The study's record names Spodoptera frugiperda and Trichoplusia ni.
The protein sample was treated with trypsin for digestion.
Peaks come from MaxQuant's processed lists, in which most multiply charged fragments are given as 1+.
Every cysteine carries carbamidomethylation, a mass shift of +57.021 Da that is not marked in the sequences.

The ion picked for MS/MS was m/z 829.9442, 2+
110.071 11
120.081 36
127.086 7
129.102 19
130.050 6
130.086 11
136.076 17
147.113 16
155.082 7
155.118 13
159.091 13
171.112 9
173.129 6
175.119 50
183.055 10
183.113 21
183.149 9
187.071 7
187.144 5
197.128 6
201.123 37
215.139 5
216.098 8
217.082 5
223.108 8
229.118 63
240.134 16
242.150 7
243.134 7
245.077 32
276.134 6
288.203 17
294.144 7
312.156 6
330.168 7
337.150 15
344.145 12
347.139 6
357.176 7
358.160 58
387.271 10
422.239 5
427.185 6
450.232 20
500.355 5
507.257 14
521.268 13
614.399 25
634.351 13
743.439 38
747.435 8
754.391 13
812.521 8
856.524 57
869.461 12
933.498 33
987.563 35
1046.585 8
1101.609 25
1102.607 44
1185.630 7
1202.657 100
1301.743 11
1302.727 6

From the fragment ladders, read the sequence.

The neutral mass is 1657.874 Da for the 2+ precursor at m/z 829.9442.

y ladder as read from the C-terminus, with water plus a proton (19.018) as the base:
y1 175.119: +156.101 = R
y2 288.203: +113.084 = L/I
y3 387.271: +99.068 = V
y4 500.355: +113.084 = L/I
y5 614.399: +114.044 = N
y6 743.439: +129.040 = E
y7 856.524: +113.085 = L/I
y8 987.563: +131.039 = M
y9 1101.609: +114.046 = N
y10 1202.657: +101.048 = T
From: last y ion; to: whole peptide (MH+); difference: 456.22 = an unread stretch

For the b series, read from the N-terminus and start from a proton (1.007):
b2 229.118: +228.111 = a gap that fits D + L/I, or E + V, or M + P (order open)
b3 358.160: +129.042 = E

b 358.160 plus y 1202.657 differs from the neutral mass plus two protons by 99.07 = V

What the steps support is [228.111]EVTNMLENLVLR; they leave the rest open. Read L as L or I.

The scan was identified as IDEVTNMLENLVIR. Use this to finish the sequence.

228.111 Da is ID, whose residues add up to 228.111.
Whole peptide: calculated 1657.871 Da, measured 1657.874.

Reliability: 0.99
Annotation: y1 at 175.119 | y2 at 288.203 | y3 at 387.271 | y4 at 500.355 | y5 at 614.399 | y6 at 743.439 | y7 at 856.524 | y8 at 987.563 | y9 at 1101.609 | y10 at 1202.657 | b2 at 229.118 | b3 at 358.160 | y10-NH3 at 1185.630 | a2 at 201.123 | a3 at 330.168 | int(LE-CO) at 215.139 | int(TN) at 216.098 | int(DE-CO) at 217.082 | int(LE) at 243.134 | int(DE) at 245.077 | int(DEV) at 344.145 | int(TNM) at 347.139 | int(LEN) at 357.176